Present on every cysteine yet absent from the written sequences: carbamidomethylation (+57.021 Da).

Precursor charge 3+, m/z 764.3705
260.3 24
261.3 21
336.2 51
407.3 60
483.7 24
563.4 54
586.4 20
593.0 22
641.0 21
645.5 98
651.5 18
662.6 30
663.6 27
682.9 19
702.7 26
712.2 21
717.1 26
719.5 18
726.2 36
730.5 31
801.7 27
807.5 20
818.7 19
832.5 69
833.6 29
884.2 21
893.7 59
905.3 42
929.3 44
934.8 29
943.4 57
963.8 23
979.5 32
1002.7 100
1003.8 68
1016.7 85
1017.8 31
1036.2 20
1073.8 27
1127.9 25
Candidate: YGDFGTAAQQPDGLAVVGVFLK, carrying a calcium ion in place of two protons (+37.947 Da) at an undetermined site
How sure: probable, 90%
Other contenders: nothing close
Precursor neutral mass: 2290.090 Da
Peak identities:
260.3 24 y2
261.3 21 ?
336.2 51 b3
407.3 60 y3
483.7 24 ?
563.4 54 y5
586.4 20 ?
593.0 22 ?
641.0 21 ?
645.5 98 b12++
651.5 18 ?
662.6 30 ?
663.6 27 ?
682.9 19 ?
702.7 26 ?
712.2 21 b7
717.1 26 ?
719.5 18 ?
726.2 36 ?
730.5 31 b14++
801.7 27 ?
807.5 20 ?
818.7 19 ?
832.5 69 y8
833.6 29 y8 isotope
884.2 21 ?
893.7 59 b18++
905.3 42 y18++
929.3 44 ?
934.8 29 ?
943.4 57 b19++
963.8 23 ?
979.5 32 ?
1002.7 100 y10
1003.8 68 y10 isotope
1016.7 85 b20++
1017.8 31 ?
1036.2 20 y20++
1073.8 27 ?
1127.9 25 ?

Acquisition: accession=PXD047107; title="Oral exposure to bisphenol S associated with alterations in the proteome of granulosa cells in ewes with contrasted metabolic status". Sample source (organism): Ovis aries. Enzymatic digestion was performed using trypsin. Source instrument: LTQ Orbitrap Velos. Fragment m/z values are accurate only to about 0.5.